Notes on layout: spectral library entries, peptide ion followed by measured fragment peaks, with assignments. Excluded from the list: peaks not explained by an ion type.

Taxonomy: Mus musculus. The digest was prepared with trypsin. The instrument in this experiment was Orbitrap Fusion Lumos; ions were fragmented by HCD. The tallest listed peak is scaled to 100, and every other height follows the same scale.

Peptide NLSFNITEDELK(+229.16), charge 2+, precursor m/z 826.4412
120.081 14 F immonium
183.113 11 int LS-H2O
200.139 62 a_2
201.124 3 int LS
207.113 17 int SF-CO
211.108 16 b_2-NH3
228.134 53 b_2
230.170 32 whole tag
235.108 12 int SF
262.119 16 int FN
297.156 47 b_3-H2O
298.140 4 b_3-NH3
315.167 12 b_3
331.140 3 int SFN-H2O
346.125 3 int TED
349.151 13 int SFN
376.276 69 y_1
444.225 7 b_4-H2O
462.235 7 b_4
489.360 43 y_2
559.251 5 b_5-NH3
576.278 4 b_5
600.392 11 y_3-H2O
618.403 51 y_3
689.361 3 b_6
733.430 42 y_4
844.462 8 y_5-H2O
862.472 34 y_5
945.509 7 y_6-H2O
946.512 7 y_6-H2O iso1
963.519 89 y_6
964.523 100 y_6 iso1
1076.603 16 y_7
1173.628 5 y_8-NH3
1174.623 6 y_8-NH3 iso1
1190.646 12 y_8
1337.714 4 y_9
Match confidence: firm

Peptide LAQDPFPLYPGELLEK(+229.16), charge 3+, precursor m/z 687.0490
120.081 7 F immonium
136.076 26 Y immonium
155.082 19 int PG
157.134 4 a_2
183.149 14 int PL-CO
185.128 3 b_2
211.144 20 int PL
215.139 4 int EL-CO
217.134 6 int PF-CO
230.170 21 whole tag
243.134 3 int EL
244.093 7 int QD
245.129 14 int PF
284.124 46 int PGE
300.156 4 int GEL
315.130 5 int AQD
318.145 3 int YPG
342.182 5 int PFP
358.213 4 int FPL
360.155 4 int DPF
374.208 14 int PLY
376.276 62 y_1
397.208 16 int PGEL
428.215 8 b_4
447.188 3 int YPGE
455.265 7 int PFPL
487.308 9 y_2-H2O
505.319 100 y_2
507.806 5 y_7^2+
510.292 3 int PGELL
525.267 5 b_5
618.328 4 int PFPLY
618.403 65 y_3
657.324 4 int PLYPGE
672.336 13 b_6
731.487 22 y_4
860.529 6 y_5
882.472 8 b_8
917.550 18 y_6
1014.602 31 y_7
1045.534 8 b_9
1046.537 9 b_9 iso1
Match confidence: firm

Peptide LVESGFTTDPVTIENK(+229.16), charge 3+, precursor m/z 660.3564
120.081 15 F immonium
169.134 16 int PV-CO
185.165 40 a_2
187.144 30 int TI-CO
197.129 9 int PV
199.071 4 int ES-H2O
201.123 4 int VT
213.160 21 b_2
215.139 10 int TI
217.082 3 int ES
229.118 3 int VE
230.170 36 whole tag
243.134 4 int IE
256.093 3 int ESG-H2O
274.104 4 int ESG
280.166 15 int PVT-H2O
292.130 5 int SGF
298.176 10 int PVT
300.119 5 int TTD-H2O
306.145 3 int GFT
318.130 4 int TTD
342.203 4 b_3
376.276 34 y_1
393.177 7 int SGFT
473.293 10 y_2-NH3
486.256 3 b_5
490.319 71 y_2
601.351 14 y_3-H2O
602.335 6 y_3-NH3
605.331 4 a_6
619.362 100 y_3
633.325 6 b_6
732.446 30 y_4
734.373 3 b_7
815.483 4 y_5-H2O
833.493 43 y_5
932.437 5 b_9-H2O
932.562 3 y_6
933.565 3 y_6 iso1
950.447 9 b_9
1011.603 3 y_7-H2O
1012.604 4 y_7-H2O iso1
1029.615 10 y_7
Match confidence: firm

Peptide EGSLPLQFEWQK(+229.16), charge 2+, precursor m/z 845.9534
120.081 6 F immonium
159.092 8 W immonium
169.061 15 b_2-H2O
173.128 4 int SL-CO
183.149 38 int LP-CO
187.071 7 b_2
201.123 4 int SL
211.144 26 int LP
230.170 37 whole tag
242.150 9 int LQ
246.108 4 a_3
248.139 5 int QF-CO
256.093 34 b_3-H2O
274.103 25 b_3
276.134 7 int QF
339.203 49 int PLQ
369.177 9 b_4-H2O
376.276 65 y_1
387.166 3 int QFE-H2O
405.177 8 int QFE
466.230 6 b_5-H2O
486.271 8 int PLQF
486.324 6 y_2-H2O
487.308 14 y_2-NH3
504.334 60 y_2
538.790 5 y_6-H2O^2+
615.314 9 int PLQFE
673.386 4 y_3-NH3
690.414 96 y_3
801.393 3 int PLQFEW
801.445 11 y_4-H2O
802.427 4 y_4-NH3
819.456 67 y_4
949.498 3 y_5-NH3
966.524 100 y_5
1076.572 11 y_6-H2O
1077.556 28 y_6-NH3
1094.583 39 y_6
1207.666 20 y_7
1286.708 3 y_8-H2O
1287.692 6 y_8-NH3
1304.719 58 y_8
Match confidence: firm

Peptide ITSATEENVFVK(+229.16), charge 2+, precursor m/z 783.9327
120.081 4 F immonium
159.076 4 int SA
171.076 5 int TS-H2O
173.092 3 int AT
187.144 12 a_2
189.087 4 int TS
197.128 15 b_2-H2O
213.087 6 int TE-H2O
214.119 5 int NV
215.139 10 b_2
230.170 32 whole tag
231.097 12 int TE
241.082 3 int EE-H2O
242.113 19 int TSA-H2O
244.093 5 int EN
259.092 4 int EE
260.124 8 int TSA
284.160 18 b_3-H2O
325.150 5 int ENV-H2O
343.161 15 int ENV
355.125 5 int EEN-H2O
355.198 5 b_4-H2O
360.140 7 int TEE
361.172 4 int TSAT
373.135 5 int EEN
376.276 86 y_1
472.204 7 int EENV
474.183 5 int TEEN
475.344 53 y_2
622.412 100 y_3
721.480 24 y_4
835.523 21 y_5
946.556 3 y_6-H2O
964.565 19 y_6
1093.607 8 y_7
1194.654 6 y_8
Match confidence: firm

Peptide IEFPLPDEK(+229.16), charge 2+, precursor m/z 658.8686
120.081 11 F immonium
183.149 20 int PL-CO
185.092 2 int PD-CO
211.144 8 int PL
213.087 3 int PD
215.139 16 a_2
217.134 6 int FP-CO
230.170 11 whole tag
243.134 25 b_2
245.128 10 int FP
249.123 2 int EF-CO
259.108 1 int EF-H2O
277.118 2 int EF
342.130 2 int PDE
350.198 1 y_4-H2O^2+
358.213 2 int FPL
359.203 24 y_4^2+
376.276 15 y_1
390.202 1 b_3
415.745 2 y_5^2+
487.255 2 b_4
487.308 2 y_2-H2O
505.319 32 y_2
537.805 1 y_7^2+
602.335 2 y_3-H2O
620.345 19 y_3
699.387 2 y_4-H2O
717.398 100 y_4
812.479 1 y_5-H2O
830.482 12 y_5
927.535 18 y_6
1074.601 2 y_7
Match confidence: firm